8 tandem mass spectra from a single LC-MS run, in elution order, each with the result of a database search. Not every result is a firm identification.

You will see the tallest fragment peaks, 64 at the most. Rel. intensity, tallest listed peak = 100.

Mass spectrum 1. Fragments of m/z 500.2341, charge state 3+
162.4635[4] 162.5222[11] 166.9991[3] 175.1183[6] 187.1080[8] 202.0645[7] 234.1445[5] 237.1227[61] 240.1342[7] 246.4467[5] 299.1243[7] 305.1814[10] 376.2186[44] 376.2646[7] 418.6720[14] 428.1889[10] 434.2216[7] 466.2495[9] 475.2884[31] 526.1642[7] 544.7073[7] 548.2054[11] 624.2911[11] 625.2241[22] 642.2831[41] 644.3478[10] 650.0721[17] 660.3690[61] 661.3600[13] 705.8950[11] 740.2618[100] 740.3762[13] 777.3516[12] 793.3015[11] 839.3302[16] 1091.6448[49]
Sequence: SRS[+79.9663]DVDVNAVASAK (0.55) / S[+79.9663]RSDVDVNAVASAK (0.45)
Too few site-determining ions to place the modification firmly.
Peak assignments (best match): y3+ 305.1814 | y4+ 376.2186 | b4-H3PO4+ 428.1889 | y5+ 475.2884 | b4+ 526.1642 | b6-H3PO4+ 642.2831 | y7+ 660.3690 | b6+ 740.2618 | b7+ 839.3302

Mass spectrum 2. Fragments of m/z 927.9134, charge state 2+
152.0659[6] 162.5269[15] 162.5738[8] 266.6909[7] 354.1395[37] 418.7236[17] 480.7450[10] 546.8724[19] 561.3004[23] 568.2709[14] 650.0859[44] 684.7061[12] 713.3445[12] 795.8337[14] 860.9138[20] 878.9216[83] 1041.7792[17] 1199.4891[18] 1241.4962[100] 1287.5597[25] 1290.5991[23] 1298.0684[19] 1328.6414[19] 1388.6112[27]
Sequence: SEHLTSNSSS[+79.9663]ALGLESR (0.30) / SEHLTSNSS[+79.9663]SALGLESR (0.25) / SEHLTSNS[+79.9663]SSALGLESR (0.25) / SEHLTS[+79.9663]NSSSALGLESR (0.05)
Too few site-determining ions to place the modification firmly.
Peak assignments (best match): b3+ 354.1395 | y5+ 561.3004 | b5+ 568.2709 | prec-H3PO4++ 878.9216 | y12+ 1287.5597 | y13+ 1388.6112

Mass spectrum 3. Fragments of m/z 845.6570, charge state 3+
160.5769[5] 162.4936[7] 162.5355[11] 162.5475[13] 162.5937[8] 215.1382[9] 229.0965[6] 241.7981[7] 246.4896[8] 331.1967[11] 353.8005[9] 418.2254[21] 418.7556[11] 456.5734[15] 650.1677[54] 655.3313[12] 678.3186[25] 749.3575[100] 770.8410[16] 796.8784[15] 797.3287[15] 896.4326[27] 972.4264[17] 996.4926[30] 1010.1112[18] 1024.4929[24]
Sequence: RTEGYAAFQEDS[+79.9663]S[+79.9663]ADEAESPSK (0.40) / RTEGYAAFQEDS[+79.9663]SADEAES[+79.9663]PSK (0.25) / RTEGYAAFQEDSS[+79.9663]ADEAES[+79.9663]PSK (0.20)
Too few site-determining ions to place the modification firmly.
Peak assignments (best match): y3+ 331.1967 | y4+ 418.2254 | b6+ 678.3186 | b7+ 749.3575 | b8+ 896.4326 | a9+ 996.4926 | b9+ 1024.4929

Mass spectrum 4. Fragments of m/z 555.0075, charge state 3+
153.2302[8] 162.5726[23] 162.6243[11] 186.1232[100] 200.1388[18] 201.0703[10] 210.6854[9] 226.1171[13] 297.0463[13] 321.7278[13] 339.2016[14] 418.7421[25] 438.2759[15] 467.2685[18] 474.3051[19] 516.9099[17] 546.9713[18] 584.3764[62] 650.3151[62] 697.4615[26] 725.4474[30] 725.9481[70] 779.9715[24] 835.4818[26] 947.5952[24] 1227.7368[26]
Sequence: NVNIFKHIIPQIVK (0.90)
Peak assignments: a2+ 186.1232 | internal IPQ 339.2016 | y8++ 474.3051 | y5+ 584.3764 | y6+ 697.4615 | y12++ 725.4474 | y8+ 947.5952

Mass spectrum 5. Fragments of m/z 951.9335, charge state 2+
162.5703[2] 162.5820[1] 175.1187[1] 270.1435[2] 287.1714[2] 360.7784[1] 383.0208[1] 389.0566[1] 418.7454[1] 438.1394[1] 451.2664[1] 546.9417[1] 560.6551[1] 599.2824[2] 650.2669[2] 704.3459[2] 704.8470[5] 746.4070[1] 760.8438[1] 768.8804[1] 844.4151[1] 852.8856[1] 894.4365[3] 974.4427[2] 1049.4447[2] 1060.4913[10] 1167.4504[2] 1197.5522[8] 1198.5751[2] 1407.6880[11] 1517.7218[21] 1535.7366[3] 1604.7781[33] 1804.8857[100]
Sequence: SLS[+79.9663]QPLHSEYTELYR (0.65) / S[+79.9663]LSQPLHSEYTELYR (0.35)
Too few site-determining ions to place the modification firmly.
Peak assignments (best match): y1+ 175.1187 | b3-H3PO4+ 270.1435 | y3+ 451.2664 | y9++ 599.2824 | y11++ 704.3459 | y6+ 844.4151 | y8+ 1060.4913 | y9+ 1197.5522 | y11+ 1407.6880 | y12-H2O+ 1517.7218 | y12+ 1535.7366 | y13-H3PO4+ 1604.7781

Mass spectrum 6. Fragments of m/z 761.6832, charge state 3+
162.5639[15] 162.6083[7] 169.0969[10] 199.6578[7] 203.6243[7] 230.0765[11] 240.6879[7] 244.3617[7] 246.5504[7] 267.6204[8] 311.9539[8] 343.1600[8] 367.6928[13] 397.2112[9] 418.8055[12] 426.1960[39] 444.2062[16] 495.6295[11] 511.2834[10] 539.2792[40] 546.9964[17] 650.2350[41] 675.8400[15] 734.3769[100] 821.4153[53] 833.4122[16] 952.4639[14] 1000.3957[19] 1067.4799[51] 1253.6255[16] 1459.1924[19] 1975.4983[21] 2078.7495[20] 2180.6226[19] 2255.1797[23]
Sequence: [-17.0265]-QGLKS[+79.9663]PQESVVDMSPVESFR (0.85)
Peak assignments: y6++ 367.6928 | internal QESV 444.2062 | y6+ 734.3769 | y7+ 821.4153 | b8-H3PO4+ 833.4122 | y8+ 952.4639 | b9-H2O+ 1000.3957 | y9+ 1067.4799

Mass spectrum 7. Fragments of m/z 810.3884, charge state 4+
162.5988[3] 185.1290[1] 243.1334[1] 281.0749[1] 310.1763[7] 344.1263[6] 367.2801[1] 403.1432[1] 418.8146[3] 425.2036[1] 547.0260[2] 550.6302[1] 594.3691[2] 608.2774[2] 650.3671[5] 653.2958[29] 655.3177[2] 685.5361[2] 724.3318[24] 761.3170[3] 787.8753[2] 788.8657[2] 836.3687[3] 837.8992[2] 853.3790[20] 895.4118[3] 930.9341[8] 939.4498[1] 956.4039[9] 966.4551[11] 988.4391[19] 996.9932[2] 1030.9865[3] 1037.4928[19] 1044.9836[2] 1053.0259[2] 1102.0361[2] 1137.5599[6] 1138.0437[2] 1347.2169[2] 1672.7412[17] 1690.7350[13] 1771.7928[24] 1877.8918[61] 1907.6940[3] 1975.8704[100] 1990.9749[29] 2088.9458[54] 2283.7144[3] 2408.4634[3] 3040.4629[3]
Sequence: VTQRELS[+79.9663]NEHVTESVADLLALEAPMDYK (0.30) / VTQRELSNEHVT[+79.9663]ESVADLLALEAPMDYK (0.30) / VTQRELSNEHVTES[+79.9663]VADLLALEAPMDYK (0.15) / VT[+79.9663]QRELSNEHVTESVADLLALEAPMDYK (0.15)
Too few site-determining ions to place the modification firmly.
Peak assignments (best match): internal LA 185.1290 | internal EL 243.1334 | y2+ 310.1763 | internal PMD 344.1263 | y3+ 425.2036 | y5+ 653.2958 | y6+ 724.3318 | y7+ 853.3790 | b15++ 895.4118 | b16++ 930.9341 | b17-H3PO4++ 939.4498 | y8+ 966.4551 | b17++ 988.4391 | y9+ 1037.4928 | b18++ 1044.9836 | b14-H2O+ 1672.7412 | b14+ 1690.7350 | b15-H2O+ 1771.7928 | b17-H3PO4+ 1877.8918 | b17+ 1975.8704 | b18-H3PO4+ 1990.9749 | b18+ 2088.9458

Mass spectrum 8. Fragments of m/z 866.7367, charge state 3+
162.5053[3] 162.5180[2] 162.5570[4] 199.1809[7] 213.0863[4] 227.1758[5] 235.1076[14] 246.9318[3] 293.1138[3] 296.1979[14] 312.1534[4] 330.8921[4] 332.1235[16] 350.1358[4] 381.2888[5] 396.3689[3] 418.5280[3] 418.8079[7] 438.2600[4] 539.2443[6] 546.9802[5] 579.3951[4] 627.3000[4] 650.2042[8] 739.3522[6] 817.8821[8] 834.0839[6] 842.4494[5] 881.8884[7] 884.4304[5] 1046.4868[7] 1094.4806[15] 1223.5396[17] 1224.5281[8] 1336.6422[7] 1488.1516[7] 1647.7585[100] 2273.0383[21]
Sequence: ILS[+79.9663]LTDLDPDVLESMHSLGC[+57.0215]FR (0.85)
Peak assignments: a2+ 199.1809 | internal DP 213.0863 | b2+ 227.1758 | b3-H3PO4+ 296.1979 | internal PDV 312.1534 | y4+ 539.2443 | y6+ 739.3522 | prec-H3PO4+++ 834.0839 | y15++ 881.8884 | y18++ 1046.4868 | y9+ 1094.4806 | y10+ 1223.5396 | y14+ 1647.7585

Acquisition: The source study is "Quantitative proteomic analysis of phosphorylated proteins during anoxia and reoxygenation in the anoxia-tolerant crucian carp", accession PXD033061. Organism(s): Carassius carassius. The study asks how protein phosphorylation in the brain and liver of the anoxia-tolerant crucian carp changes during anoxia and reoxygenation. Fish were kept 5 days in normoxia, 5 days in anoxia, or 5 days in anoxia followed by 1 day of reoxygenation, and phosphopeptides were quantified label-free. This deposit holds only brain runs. Brain tissue lysed, acetone-precipitated, reduced, alkylated and trypsin-digested; phosphopeptides enriched on TiO2; nano-LC C18 50 cm, 180 min gradient; Q Exactive data-dependent top-10 HCD, label-free quantitation. Sample conditions: material: brain; extract: phosphopeptides (TiO2 enrichment). The protein sample was treated with trypsin for digestion. Instrument | Q Exactive.